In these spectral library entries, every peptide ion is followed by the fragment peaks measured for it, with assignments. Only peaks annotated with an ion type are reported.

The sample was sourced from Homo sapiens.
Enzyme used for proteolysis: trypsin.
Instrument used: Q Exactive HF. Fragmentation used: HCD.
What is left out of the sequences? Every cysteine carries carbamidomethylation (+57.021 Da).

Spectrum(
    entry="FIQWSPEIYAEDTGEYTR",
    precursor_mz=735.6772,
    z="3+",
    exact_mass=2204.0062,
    peak_list=[(120.081,100,"imm. F"),(136.076,55,"imm. Y"),(159.092,7,"imm. W"),(175.119,41,"y1"),(233.165,13,"a2"),(261.161,7,"b2"),(372.192,12,"b3-NH3"),(389.219,8,"b3"),(439.231,7,"y3"),(625.294,17,"y5"),(662.328,6,"b5"),(726.340,21,"y6"),(841.364,14,"y7"),(888.422,6,"b7"),(970.409,13,"y8"),(1041.454,10,"y9"),(1042.452,11,"y9 iso1"),(1146.577,8,"b9-H2O")]
)
Probability: 99%

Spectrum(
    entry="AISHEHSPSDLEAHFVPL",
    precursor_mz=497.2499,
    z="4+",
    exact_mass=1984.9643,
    peak_list=[(110.072,100,"imm. H"),(120.081,59,"imm. F"),(157.133,21,"a2"),(185.128,6,"b2"),(229.155,27,"y2"),(381.682,5,"b7++"),(504.570,6,"b14+++"),(531.239,13,"b10++"),(587.778,5,"b11++"),(652.296,16,"b12++"),(675.325,6,"b6"),(678.809,7,"b13-H2O++"),(687.816,15,"b13++"),(756.350,11,"b14++"),(762.343,5,"b7"),(1374.638,10,"b13")]
)
Probability: 99%